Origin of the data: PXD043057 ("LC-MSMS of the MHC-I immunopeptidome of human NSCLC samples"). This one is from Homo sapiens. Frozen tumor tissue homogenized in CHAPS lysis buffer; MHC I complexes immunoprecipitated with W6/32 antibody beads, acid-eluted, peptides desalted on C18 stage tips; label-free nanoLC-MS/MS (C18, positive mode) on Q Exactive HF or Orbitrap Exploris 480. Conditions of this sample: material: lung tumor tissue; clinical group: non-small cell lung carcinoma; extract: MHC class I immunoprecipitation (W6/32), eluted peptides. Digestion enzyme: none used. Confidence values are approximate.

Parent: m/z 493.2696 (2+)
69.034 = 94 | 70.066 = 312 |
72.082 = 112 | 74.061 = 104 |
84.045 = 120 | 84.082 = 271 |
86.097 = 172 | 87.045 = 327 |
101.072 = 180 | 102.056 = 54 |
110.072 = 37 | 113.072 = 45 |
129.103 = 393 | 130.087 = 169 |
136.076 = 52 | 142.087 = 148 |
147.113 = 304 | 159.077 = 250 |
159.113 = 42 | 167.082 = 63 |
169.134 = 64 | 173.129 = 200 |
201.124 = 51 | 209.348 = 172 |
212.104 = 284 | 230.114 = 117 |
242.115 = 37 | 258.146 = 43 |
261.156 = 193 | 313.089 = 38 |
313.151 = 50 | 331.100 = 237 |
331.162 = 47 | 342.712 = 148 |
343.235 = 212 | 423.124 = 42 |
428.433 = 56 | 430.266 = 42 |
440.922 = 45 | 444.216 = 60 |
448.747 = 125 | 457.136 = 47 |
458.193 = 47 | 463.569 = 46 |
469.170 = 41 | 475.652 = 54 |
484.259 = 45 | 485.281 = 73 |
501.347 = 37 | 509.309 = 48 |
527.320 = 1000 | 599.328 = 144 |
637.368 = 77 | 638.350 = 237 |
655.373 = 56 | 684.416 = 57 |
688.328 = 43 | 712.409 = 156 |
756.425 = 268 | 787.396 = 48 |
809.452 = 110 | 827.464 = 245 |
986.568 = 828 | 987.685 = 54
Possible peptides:
1. ASATQPSPVK [0.99]
Chemical formula: C42H72N12O15; Theoretical neutral mass: 984.5240 Da; Explained intensity: 55%; Bond coverage: 7 of 9; Stretches of unproven order: A1-S2, P8-V9
What each peak is: 70.066 is P immonium; 72.082 is V immonium; 74.061 is T immonium; 84.045 is Q-NH3 immonium; 84.082 is K-NH3 immonium; 101.072 is Q immonium; 129.103 is y1-H2O; 130.087 is y1-NH3; 147.113 is y1; 159.077 is b2; 212.104 is b3-H2O; 230.114 is b3; 313.151 is b4-H2O; 331.162 is b4; 343.235 is y3; 430.266 is y4; 448.747 is y9-H2O 2+; 509.309 is y5-H2O; 527.320 is y5; 637.368 is y6-H2O; 638.350 is y6-NH3; 655.373 is y6; 756.425 is y7; 809.452 is y8-H2O; 827.464 is y8